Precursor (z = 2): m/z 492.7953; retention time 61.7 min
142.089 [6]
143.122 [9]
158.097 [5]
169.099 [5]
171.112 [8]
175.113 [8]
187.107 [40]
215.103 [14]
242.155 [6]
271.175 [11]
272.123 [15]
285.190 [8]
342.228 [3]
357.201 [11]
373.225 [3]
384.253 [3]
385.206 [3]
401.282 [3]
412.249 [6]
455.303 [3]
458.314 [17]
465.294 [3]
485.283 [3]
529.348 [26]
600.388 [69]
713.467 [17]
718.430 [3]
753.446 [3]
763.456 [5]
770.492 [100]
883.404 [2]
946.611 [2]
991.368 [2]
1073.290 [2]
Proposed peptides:
  DVGLAAGILR - 0.75
  DVGLAAGLLR - 0.25
The sequence fits with Ile and with Leu.
Measured neutral mass: 983.576 Da
Peaks accounted for (best match): GL internal at 171.112; a2 at 187.107; b2 at 215.103; y2-NH3 at 271.175; b3 at 272.123; b4 at 385.206; y3 at 401.282; y4 at 458.314; y5 at 529.348; y6 at 600.388; y7 at 713.467; y8 at 770.492

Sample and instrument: Sample conditions: organism: Hordeum vulgare; strain: Golden Promise; material: embryo; extract: phosphopeptide enrichment (HAMMOC, titania). Proteins were cut into peptides with trypsin. Measured on TripleTOF 5600.